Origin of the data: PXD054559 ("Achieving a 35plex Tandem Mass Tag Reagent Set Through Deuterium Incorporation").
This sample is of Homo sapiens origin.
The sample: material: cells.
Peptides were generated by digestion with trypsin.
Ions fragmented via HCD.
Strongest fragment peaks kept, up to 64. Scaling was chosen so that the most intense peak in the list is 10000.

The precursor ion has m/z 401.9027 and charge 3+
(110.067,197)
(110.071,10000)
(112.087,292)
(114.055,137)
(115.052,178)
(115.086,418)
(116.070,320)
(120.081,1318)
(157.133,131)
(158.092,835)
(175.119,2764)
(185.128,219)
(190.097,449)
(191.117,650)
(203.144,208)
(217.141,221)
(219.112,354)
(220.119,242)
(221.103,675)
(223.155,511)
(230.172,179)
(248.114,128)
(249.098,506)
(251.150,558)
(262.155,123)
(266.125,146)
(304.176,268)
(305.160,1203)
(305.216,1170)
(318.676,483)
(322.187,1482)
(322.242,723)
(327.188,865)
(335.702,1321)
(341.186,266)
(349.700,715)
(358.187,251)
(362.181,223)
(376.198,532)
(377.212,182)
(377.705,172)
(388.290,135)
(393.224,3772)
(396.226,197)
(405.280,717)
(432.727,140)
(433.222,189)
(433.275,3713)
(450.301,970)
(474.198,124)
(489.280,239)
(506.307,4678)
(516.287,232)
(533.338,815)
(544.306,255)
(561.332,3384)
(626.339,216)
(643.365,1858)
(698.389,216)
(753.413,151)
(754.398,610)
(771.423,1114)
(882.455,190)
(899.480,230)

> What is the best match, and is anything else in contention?
[+304.2071]-QQHLAFR (prob. 99%)

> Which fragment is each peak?
immonium H (110.071), immonium R-NH3 (112.087), immonium F (120.081), internal-LA-CO (157.133), y1-NH3 (158.092), y1 (175.119), internal-LA (185.128), internal-AF-CO (191.117), internal-AF (219.112), internal-HL-CO (223.155), internal-HL (251.150), internal-QH (266.125), y2-H2O (304.176), y2-NH3 (305.160), tag ion (305.216), y2 (322.187), b3-NH3++ (341.186), b3++ (349.700), y3-NH3 (376.198), y6-NH3++ (377.705), y3 (393.224), p-NH3+++ (396.226), a1 (405.280), b1 (433.275), y4-NH3 (489.280), y4 (506.307), a2 (533.338), b2-NH3 (544.306), b2 (561.332), y5-NH3 (626.339), y5 (643.365), b3 (698.389), y6-NH3 (754.398), y6 (771.423)

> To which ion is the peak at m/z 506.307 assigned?
Peak m/z 506.307 -> y4: the last 4 residues (LAFR), charge 1+.

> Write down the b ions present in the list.
b1, b2 and b3.

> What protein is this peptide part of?
Pre-rRNA-processing protein TSR1 homolog (TSR1, Q2NL82), residues 241 to 247.